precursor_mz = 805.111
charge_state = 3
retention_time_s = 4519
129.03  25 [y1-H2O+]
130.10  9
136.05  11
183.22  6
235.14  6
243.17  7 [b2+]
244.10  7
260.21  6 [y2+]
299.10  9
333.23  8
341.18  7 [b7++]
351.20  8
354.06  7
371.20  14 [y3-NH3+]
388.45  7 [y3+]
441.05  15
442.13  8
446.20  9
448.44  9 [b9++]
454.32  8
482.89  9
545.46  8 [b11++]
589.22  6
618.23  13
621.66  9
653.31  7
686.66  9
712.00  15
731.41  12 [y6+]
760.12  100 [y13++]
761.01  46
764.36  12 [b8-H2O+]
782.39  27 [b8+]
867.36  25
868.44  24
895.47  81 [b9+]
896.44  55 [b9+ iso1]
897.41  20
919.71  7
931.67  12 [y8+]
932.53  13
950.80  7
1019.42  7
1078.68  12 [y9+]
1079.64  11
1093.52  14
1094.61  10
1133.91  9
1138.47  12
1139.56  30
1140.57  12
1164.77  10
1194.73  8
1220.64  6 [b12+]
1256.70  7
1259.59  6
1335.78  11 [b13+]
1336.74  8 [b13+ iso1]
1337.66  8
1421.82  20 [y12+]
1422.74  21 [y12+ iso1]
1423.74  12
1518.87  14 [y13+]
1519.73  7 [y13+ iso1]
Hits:
1) IEGRPGATLPPMDFSILETKLK (confident)
PTMs: none
Calculated mass: 2412.3087 Da
Matched intensity: 50%
Organism: Xenopus laevis
Stretches of unproven order: I1-E2, G3-A7, S15-I16, L17-T19, L21-K22

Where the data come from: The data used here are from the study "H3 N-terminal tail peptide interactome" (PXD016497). The sample derives from Xenopus laevis. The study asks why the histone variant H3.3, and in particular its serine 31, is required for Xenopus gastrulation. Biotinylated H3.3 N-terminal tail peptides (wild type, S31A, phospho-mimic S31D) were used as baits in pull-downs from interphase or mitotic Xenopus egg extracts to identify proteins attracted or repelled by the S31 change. Conditions of this sample: material: egg extract; extract: biotinylated H3.3 N-terminal tail peptide pull-down, streptavidin beads. Enzyme: trypsin. Fragmentation by HCD; spectra measured on Orbitrap Fusion. Fragment masses are of low resolution, good to about 0.5 m/z.